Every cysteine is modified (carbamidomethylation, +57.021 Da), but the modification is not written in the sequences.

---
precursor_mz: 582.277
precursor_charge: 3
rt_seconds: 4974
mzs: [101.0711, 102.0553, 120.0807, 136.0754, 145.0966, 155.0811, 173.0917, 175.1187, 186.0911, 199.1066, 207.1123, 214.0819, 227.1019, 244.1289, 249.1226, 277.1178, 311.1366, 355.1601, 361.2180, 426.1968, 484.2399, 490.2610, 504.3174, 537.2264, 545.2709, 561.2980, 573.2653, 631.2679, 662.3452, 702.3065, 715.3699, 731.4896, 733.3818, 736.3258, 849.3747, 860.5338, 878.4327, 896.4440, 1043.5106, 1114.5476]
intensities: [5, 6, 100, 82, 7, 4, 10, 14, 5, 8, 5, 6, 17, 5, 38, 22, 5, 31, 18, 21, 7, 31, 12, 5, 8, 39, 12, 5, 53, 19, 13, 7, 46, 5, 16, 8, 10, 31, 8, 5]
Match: FEPEQAFYATAESVR
Confidence in the match: 99%
PTMs: none | Chemical formula: C79H113N19O26 | Theoretical neutral mass: 1743.8104 Da | Intensity explained: 92% | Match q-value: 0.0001 | Protein match: Alpha-1,4 glucan phosphorylase (AXG93_1335s1250, A0A176W7D3) | Position in protein: 57-71 | Precursor neutral mass: 1743.809 Da | Order taken from the database: F1-E2, P3-Q5, S13-V14
Matched peaks: 101.0711: immonium Q; 102.0553: immonium E; 120.0807: immonium F; 136.0754: immonium Y; 145.0966: int AT-CO; 155.0811: int AT-H2O; 173.0917: int AT; 175.1187: y1+; 199.1066: int EP-CO; 227.1019: int EP; 244.1289: int ATA; 249.1226: a2+; 277.1178: b2+; 311.1366: int FY; 355.1601: int PEQ; 361.2180: y3+; 426.1968: int PEQA; 490.2610: y4+; 561.2980: y5+; 573.2653: int PEQAF; 631.2679: b5+; 662.3452: y6+; 702.3065: b6+; 715.3699: y7-H2O+; 733.3818: y7+; 736.3258: int PEQAFY; 849.3747: b7+; 878.4327: y8-H2O+; 896.4440: y8+; 1043.5106: y9+; 1114.5476: y10+

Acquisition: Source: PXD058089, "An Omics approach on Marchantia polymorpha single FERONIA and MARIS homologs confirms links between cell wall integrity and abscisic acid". Origin (species): Marchantia polymorpha. The sample: run type: fraction series; material: thallus with rhizoids; pooled conditions: Tak-1, Tak-2, Mpfer-1, Mpmri-1; extract: strong cation exchange fractionation; fraction: SCX fraction 6. Enzyme: trypsin. Spectra were recorded on Q Exactive Plus using HCD fragmentation.